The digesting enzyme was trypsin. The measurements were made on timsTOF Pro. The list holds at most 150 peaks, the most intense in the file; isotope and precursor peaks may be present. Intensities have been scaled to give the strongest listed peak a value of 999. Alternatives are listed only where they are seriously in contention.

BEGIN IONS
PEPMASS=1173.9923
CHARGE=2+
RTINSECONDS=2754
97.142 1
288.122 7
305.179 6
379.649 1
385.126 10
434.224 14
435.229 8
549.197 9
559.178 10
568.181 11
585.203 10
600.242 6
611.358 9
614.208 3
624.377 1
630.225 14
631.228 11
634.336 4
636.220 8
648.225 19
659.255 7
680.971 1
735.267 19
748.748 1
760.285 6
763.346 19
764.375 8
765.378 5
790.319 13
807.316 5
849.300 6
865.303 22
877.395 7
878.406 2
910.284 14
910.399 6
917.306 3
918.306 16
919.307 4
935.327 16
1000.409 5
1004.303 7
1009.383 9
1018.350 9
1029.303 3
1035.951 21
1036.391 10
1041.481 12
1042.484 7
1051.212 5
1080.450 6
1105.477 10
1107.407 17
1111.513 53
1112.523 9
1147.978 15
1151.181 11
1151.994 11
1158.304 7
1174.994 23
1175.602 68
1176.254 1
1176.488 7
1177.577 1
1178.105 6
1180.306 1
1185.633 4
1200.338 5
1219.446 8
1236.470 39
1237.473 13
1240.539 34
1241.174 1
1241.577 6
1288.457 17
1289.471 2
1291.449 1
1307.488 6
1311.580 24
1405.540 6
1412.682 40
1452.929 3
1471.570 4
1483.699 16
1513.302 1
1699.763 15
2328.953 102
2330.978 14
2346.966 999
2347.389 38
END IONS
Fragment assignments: y3+ at 305.18 | y4+ at 434.22 | y6+ at 634.34 | y10+ at 1111.51 | y12+ at 1311.58 | y13+ at 1412.68 | y14+ at 1483.70 | y16+ at 1699.76 | y20++ at 1035.95 | b6+ at 648.23 | b7+ at 735.27 | b9+ at 935.33 | b10+ at 1036.39 | b11+ at 1107.41 | b12+ at 1236.47 | b13+ at 1307.49 | y17-NH3++ at 877.40 | b5-H2O+ at 559.18 | b6-H2O+ at 630.23 | b9-NH3+ at 918.31 | b12-NH3+ at 1219.45 | y4+ iso1 at 435.23 | b6-H2O+ iso1 at 631.23 | b9-NH3+ iso1 at 919.31 | y10+ iso1 at 1112.52 | b12+ iso1 at 1237.47
Suggested sequence: EM[Oxidation]ANDASEATAEAYNETVEGTK
Confidence: 90%
Competing matches: n/a
Modified residues: oxidation on M2
Formula: C94H147N25O43S
Calculated monoisotopic mass: 2345.9805 Da
Error: -4.5 ppm
Matched intensity: 20%
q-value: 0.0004
Stretches of unproven order: E1-M2, A3-A6, Y14-E16, T17-V18, G20-K22